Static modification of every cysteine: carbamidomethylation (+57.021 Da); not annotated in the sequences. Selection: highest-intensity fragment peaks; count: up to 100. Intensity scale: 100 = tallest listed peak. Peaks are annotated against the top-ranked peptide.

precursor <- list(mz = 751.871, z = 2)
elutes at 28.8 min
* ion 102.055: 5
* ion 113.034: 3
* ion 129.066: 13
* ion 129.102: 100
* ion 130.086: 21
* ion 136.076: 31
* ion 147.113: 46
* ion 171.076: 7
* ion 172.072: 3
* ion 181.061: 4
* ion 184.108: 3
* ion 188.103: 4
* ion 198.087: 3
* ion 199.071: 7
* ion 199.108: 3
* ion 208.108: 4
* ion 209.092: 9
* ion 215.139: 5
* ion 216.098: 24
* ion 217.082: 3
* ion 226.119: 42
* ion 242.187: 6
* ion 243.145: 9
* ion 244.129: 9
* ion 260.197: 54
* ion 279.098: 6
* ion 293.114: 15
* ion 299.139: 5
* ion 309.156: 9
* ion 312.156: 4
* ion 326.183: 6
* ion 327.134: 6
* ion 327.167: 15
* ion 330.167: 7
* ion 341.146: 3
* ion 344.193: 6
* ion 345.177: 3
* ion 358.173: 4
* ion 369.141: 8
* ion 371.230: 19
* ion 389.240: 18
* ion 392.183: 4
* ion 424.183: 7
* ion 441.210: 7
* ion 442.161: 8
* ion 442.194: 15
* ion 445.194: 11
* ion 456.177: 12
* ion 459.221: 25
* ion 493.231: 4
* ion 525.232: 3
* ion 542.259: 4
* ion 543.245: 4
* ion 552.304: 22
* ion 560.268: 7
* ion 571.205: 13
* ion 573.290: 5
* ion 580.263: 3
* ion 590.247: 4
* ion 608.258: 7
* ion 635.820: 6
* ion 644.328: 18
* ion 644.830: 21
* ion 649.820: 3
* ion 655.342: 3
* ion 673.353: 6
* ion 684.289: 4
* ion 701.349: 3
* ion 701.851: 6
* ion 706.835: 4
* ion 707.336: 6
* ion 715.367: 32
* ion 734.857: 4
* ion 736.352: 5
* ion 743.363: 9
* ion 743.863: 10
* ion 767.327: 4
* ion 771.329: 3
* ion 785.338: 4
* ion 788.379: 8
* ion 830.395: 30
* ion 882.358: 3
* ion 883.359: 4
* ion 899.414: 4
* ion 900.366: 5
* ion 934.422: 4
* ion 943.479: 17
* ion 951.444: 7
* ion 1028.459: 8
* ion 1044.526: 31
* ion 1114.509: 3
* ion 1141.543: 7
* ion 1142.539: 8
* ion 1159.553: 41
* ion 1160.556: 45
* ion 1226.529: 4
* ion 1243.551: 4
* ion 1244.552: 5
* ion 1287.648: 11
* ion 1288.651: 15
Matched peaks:
147.11	y(1) +K
260.20	y(2) +I
389.24	y(3) +E
552.30	y(4) +Y
715.37	y(5) +Y
830.40	y(6) +D
943.48	y(7) +I
1044.53	y(8) +T
1159.55	y(9) +D
1287.65	y(10) +K
644.33	y(10)++
701.35	y(11)++ +N
216.10	b(2) +TN
344.19	b(3) +K
459.22	b(4) +D
560.27	b(5) +T
673.35	b(6) +I
788.38	b(7) +D
951.44	b(8) +Y
1114.51	b(9) +Y
1243.55	b(10) +E
129.10	y(1)-H2O
130.09	y(1)-NH3
242.19	y(2)-H2O
371.23	y(3)-H2O
1141.54	y(9)-H2O
635.82	y(10)-NH3++
198.09	b(2)-H2O
199.07	b(2)-NH3
326.18	b(3)-H2O
327.17	b(3)-NH3
441.21	b(4)-H2O
442.19	b(4)-NH3
542.26	b(5)-H2O
543.25	b(5)-NH3
655.34	b(6)-H2O
934.42	b(8)-NH3
1226.53	b(10)-NH3
188.10	a(2)
743.36	precursor-NH3++
215.14	int(TI)
217.08	int(DT)
243.15	int(NK)
244.13	int(KD)
279.10	int(DY)
293.11	int(YE)
299.14	int(YY-CO)
312.16	int(DTI-H2O)
327.13	int(YY)
330.17	int(DTI)
345.18	int(KDT)
358.17	int(NKD)
392.18	int(IDY)
442.16	int(DYY)
445.19	int(DTID)
456.18	int(YYE)
493.23	int(TIDY)
571.21	int(DYYE)
102.06	imm(E)
136.08	imm(Y)
644.83	y(10)++ isotope
743.86	precursor-NH3++ isotope
1142.54	y(9)-H2O isotope
1160.56	y(9) isotope
1244.55	b(10) isotope
1288.65	y(10) isotope
Match: TNKDTIDYYEIK - 0.99
Mods: none
Molecular formula: C67H103N15O24
Intensity explained: 82%
Termini: one end was not made by the enzyme
Residues the ladder does not order: none

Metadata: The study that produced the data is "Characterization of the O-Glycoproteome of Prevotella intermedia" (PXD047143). The biological material was derived from Prevotella intermedia ATCC 25611 = DSM 20706. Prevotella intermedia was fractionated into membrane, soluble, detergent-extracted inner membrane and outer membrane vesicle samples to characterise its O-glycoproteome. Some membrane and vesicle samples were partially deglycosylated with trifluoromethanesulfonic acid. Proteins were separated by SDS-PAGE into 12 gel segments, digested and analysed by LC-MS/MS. Protease: trypsin. Precursors were fragmented using HCD; instrument: Orbitrap Fusion Lumos.